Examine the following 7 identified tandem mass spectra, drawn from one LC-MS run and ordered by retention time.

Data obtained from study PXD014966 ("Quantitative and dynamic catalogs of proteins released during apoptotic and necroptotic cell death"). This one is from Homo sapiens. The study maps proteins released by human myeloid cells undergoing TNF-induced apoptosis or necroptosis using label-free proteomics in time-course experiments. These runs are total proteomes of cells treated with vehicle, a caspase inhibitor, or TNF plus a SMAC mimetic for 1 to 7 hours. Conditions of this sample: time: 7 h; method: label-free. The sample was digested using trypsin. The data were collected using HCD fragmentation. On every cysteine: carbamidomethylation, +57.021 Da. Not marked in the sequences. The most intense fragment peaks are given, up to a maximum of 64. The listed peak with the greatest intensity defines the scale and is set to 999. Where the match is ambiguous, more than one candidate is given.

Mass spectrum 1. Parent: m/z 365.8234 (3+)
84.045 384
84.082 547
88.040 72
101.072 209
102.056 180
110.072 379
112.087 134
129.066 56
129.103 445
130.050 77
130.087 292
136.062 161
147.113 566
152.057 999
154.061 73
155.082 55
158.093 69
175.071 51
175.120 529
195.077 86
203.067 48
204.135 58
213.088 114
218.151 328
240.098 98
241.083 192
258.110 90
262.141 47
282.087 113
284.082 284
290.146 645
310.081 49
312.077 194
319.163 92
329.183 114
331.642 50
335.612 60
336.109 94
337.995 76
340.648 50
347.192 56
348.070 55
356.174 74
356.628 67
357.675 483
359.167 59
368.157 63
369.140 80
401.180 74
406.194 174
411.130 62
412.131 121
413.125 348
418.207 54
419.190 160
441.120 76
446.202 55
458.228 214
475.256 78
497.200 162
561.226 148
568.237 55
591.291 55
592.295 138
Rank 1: SRDSDESGDK
Confidence: 0.90
Competing matches: none found
Chemical formula: C40H66N14O22 | Calculated monoisotopic mass: 1094.4476 Da | Explained intensity: 29% | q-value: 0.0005 | Organism: Homo sapiens
Marked peaks: y1 (147.11), y2 (262.14), y3 (319.16), y4 (406.19), b3 (359.17), b4 (446.20), b5 (561.23), y1-H2O (129.10), y1-NH3 (130.09), a4 (418.21), Imm-E-H2O (84.05), Imm-K-NH3 (84.08), Imm-D (88.04), Imm-E (102.06), Imm-R-NH3 (112.09)

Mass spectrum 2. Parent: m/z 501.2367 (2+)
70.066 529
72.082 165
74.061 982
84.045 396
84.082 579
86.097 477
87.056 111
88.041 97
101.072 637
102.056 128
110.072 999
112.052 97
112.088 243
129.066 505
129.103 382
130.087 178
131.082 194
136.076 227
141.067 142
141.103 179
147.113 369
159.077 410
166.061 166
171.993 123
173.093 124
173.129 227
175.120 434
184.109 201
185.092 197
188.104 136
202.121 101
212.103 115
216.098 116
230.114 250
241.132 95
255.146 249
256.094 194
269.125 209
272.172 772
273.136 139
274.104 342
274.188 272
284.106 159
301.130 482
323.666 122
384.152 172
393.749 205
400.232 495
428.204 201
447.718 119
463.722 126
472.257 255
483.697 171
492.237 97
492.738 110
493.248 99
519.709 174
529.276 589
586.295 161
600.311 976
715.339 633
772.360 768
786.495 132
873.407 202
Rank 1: GATGDAEQPR
Confidence: 0.99
Competing matches: none found
Chemical formula: C39H64N14O17 | Calculated monoisotopic mass: 1000.4574 Da | Explained intensity: 60% | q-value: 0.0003 | Organism: Homo sapiens
Marked peaks: y1 (175.12), y2 (272.17), y3 (400.23), y4 (529.28), y5 (600.31), y6 (715.34), y7 (772.36), y8 (873.41), b2 (129.07), b3 (230.11), y2-NH3 (255.15), y8-H2O^2+ (428.20), y9-H2O^2+ (463.72), b3-H2O (212.10), b4-H2O (269.13), b5-H2O (384.15), a2 (101.07), a3 (202.12), precursor-H2O^2+ (492.24), int. TG-CO (131.08), int. TG-H2O (141.07), int. TG (159.08), int. AT (173.09), int. TGD-H2O (256.09), int. TGD (274.10), Imm-P (70.07), Imm-T (74.06), Imm-E-H2O (84.05), Imm-D (88.04), Imm-E (102.06), Imm-R-NH3 (112.09), precursor-H2O^2+ 13C (492.74)

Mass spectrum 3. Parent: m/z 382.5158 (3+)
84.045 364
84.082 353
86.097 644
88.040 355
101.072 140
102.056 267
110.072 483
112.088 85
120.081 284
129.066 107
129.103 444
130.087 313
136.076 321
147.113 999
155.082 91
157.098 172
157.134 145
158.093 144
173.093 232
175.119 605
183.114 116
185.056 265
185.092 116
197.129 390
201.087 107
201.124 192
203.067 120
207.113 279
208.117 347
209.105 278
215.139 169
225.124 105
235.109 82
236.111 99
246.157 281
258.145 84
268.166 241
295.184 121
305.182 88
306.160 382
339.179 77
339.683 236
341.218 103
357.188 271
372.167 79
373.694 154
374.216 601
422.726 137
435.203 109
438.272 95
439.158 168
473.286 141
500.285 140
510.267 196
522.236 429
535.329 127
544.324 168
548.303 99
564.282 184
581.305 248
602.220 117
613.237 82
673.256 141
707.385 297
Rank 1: DDAHYAVQAR
Confidence: 0.99
Competing matches: none found
Chemical formula: C48H72N16O17 | Calculated monoisotopic mass: 1144.5261 Da | Explained intensity: 34% | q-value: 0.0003 | Organism: Homo sapiens
Marked peaks: y1 (175.12), y2 (246.16), y3 (374.22), y4 (473.29), y5 (544.32), y6 (707.39), y7^2+ (422.73), b4 (439.16), b5 (602.22), b6 (673.26), y1-NH3 (158.09), y3-NH3 (357.19), a1 (88.04), a2 (203.07), int. AHY (372.17), Imm-Q-NH3 (84.05), Imm-Q (101.07), Imm-H (110.07), Imm-R-NH3 (112.09), Imm-Y (136.08)

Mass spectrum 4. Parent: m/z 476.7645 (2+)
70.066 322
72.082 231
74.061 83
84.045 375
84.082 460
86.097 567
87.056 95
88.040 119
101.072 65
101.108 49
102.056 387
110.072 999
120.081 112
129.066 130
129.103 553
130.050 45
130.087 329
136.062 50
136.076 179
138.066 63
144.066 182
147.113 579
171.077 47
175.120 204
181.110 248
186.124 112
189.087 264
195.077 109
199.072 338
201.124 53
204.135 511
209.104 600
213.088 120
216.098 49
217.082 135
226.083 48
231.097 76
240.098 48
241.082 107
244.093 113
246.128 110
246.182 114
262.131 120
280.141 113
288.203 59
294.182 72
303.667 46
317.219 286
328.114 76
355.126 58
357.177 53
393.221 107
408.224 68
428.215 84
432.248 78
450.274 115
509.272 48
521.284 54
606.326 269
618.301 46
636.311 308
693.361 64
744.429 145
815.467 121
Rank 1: HAALQDIGK
Confidence: 0.99
Competing matches: none found
Chemical formula: C41H69N13O13 | Calculated monoisotopic mass: 951.5138 Da | Explained intensity: 62% | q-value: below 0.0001 | Organism: Homo sapiens
Marked peaks: y1 (147.11), y2 (204.14), y3 (317.22), y4 (432.25), y7 (744.43), y8 (815.47), b2 (209.10), b3 (280.14), b4 (393.22), b5 (521.28), b6 (636.31), y1-H2O (129.10), y1-NH3 (130.09), y2-H2O (186.12), b3-H2O (262.13), b6-H2O (618.30), a2 (181.11), int. QD-CO (216.10), int. QD (244.09), int. LQD (357.18), int. ALQD (428.22), Imm-Q-NH3 (84.05), Imm-K-NH3 (84.08), Imm-L/I (86.10), Imm-D (88.04), Imm-Q (101.07), Imm-K (101.11), Imm-H (110.07)

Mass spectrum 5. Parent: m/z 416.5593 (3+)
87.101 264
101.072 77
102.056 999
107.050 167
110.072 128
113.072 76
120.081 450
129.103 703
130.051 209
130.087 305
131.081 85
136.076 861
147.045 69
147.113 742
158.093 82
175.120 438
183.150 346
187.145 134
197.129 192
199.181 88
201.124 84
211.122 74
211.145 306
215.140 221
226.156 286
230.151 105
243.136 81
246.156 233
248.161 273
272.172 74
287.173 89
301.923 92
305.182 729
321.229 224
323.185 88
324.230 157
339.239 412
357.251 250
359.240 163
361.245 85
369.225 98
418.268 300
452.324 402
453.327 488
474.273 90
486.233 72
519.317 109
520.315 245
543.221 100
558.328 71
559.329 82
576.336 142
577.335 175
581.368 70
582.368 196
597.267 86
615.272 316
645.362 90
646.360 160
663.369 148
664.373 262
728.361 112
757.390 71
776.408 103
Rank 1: ERAEEIYPIK
Confidence: 0.85
Competing matches: something else, probability 0.15
Chemical formula: C56H90N14O18 | Calculated monoisotopic mass: 1246.6558 Da | Explained intensity: 35% | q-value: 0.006 | Organism: Homo sapiens
Marked peaks: y1 (147.11), y3 (357.25), y4 (520.32), b4 (486.23), b5 (615.27), b6 (728.36), y1-H2O (129.10), y1-NH3 (130.09), y3-H2O (339.24), b5-H2O (597.27), a1 (102.06), Imm-Y (136.08)

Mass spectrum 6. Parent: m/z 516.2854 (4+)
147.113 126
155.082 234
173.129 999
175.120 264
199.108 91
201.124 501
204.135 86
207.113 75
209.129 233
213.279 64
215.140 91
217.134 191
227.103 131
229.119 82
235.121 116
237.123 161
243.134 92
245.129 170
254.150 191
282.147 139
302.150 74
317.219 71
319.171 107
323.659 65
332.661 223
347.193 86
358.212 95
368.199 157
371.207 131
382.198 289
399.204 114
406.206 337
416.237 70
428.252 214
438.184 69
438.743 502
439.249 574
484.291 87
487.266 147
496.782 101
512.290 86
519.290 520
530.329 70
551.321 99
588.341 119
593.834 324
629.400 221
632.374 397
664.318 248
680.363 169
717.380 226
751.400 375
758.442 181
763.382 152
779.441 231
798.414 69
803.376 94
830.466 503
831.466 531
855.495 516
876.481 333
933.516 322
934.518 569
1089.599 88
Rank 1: HRGPSEVLPPHPEVELLR
Confidence: 0.99
Competing matches: none found
Chemical formula: C92H148N28O26 | Calculated monoisotopic mass: 2061.1120 Da | Explained intensity: 26% | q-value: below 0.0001 | Organism: Homo sapiens
Marked peaks: y1 (175.12), y4 (530.33), y5 (629.40), y6 (758.44), y7 (855.50), y7^2+ (428.25), y8^2+ (496.78), y9 (1089.60), y10^2+ (593.83), b6 (664.32), b6^2+ (332.66), b7 (763.38), b7^2+ (382.20), b8^2+ (438.74), b9^2+ (487.27), b6-H2O^2+ (323.66)
Apparently also in the isolation window: SILEQLAEK (2+), giving y1 (147.11), b2 (201.12), y3 (347.19), y5 (588.34), y6 (717.38), y7 (830.47)

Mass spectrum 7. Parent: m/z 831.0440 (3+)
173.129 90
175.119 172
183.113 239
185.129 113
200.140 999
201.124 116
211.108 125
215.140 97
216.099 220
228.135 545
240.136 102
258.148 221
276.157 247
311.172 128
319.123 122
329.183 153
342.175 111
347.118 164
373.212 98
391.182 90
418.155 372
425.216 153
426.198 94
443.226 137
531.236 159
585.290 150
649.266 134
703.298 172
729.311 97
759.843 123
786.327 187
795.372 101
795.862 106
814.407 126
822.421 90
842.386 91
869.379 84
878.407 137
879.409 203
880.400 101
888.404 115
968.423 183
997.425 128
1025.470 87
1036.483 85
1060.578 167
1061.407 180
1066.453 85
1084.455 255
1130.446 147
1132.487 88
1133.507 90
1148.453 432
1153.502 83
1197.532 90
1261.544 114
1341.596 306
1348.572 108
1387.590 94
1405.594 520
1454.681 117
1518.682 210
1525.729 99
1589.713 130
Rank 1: NLNTLCWAIGSISGAM[+15.9949]HEEDEK
Confidence: 0.99
Competing matches: none found
Chemical formula: C104H163N29O38S2 | Calculated monoisotopic mass: 2490.1155 Da | Explained intensity: 80% | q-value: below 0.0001 | Organism: Homo sapiens
Marked peaks: y2 (276.16), y3 (391.18), y5 (649.27), y6 (786.33), y9 (1061.41), y10 (1148.45), y11 (1261.54), y12 (1348.57), y13 (1405.59), y13^2+ (703.30), y14 (1518.68), y14^2+ (759.84), y15 (1589.71), y15^2+ (795.37), y16^2+ (888.40), y17^2+ (968.42), y20^2+ (1132.49), b2 (228.14), b3 (342.18), b4 (443.23), y2-H2O (258.15), y9-CH4SO (997.43), y10-CH4SO (1084.46), y10-H2O (1130.45), y13-CH4SO (1341.60), y13-H2O (1387.59), y14-CH4SO (1454.68), y16-H2O^2+ (879.41), b2-NH3 (211.11), b4-H2O (425.22), b4-NH3 (426.20), a2 (200.14), int. SI-CO (173.13), int. SI-H2O (183.11), int. AI (185.13), int. SI (201.12), int. TL (215.14), int. NT (216.10), int. LNT-H2O (311.17), int. CW-CO (319.12), int. LNT (329.18), int. CW (347.12), int. CWA (418.16), int. LCWA (531.24)